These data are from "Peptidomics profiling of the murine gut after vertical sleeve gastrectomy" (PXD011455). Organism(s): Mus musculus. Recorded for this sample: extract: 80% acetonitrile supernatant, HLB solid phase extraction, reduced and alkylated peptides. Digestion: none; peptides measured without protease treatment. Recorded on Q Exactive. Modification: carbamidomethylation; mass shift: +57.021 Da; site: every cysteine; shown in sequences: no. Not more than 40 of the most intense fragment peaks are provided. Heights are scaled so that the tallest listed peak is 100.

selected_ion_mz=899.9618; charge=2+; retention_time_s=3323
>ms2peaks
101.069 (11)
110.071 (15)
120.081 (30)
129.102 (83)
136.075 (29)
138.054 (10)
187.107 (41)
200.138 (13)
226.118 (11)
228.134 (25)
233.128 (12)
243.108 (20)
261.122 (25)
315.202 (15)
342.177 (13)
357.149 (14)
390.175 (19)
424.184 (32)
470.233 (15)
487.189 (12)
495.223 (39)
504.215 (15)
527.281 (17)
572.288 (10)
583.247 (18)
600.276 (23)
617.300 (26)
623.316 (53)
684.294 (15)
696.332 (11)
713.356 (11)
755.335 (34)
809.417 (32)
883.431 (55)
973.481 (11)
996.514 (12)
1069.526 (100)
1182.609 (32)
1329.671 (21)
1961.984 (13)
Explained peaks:
187.11,y2
315.20,y3
809.42,y7
1069.53,y9
1182.61,y10
1329.67,y11
228.13,b2
342.18,b3
470.23,b4
617.30,b5
600.28,b5-NH3
713.36,b6-NH3
973.48,b8-NH3
200.14,a2
233.13,int(PY-CO)
243.11,int(NQ)
261.12,int(PY)
357.15,int(NNQ)
390.18,int(NQF)
424.18,int(YPY)
495.22,int(PYYA)
504.22,int(NNQF)
623.32,int(PYYAK)
755.34,int(PYPYYA)
101.07,Q immonium
120.08,F immonium
136.08,Y immonium
Putative peptide: INNQFLPYPYYAKPA (confidence 0.99)
PTMs: none
Molecular formula: C88H123N19O22
Calculated mass: 1797.9090 Da
Precursor error: +0.0 ppm
Cleavages seen: 8 of 14
Protein match: Kappa-casein (CSN3, P02668)
Protein positions: 72-86
Protein's organism: Bos taurus
Observed mass: 1797.909 Da
Residues the ladder does not order: I1-N2, P7-Y8, P9-A12, P14-A15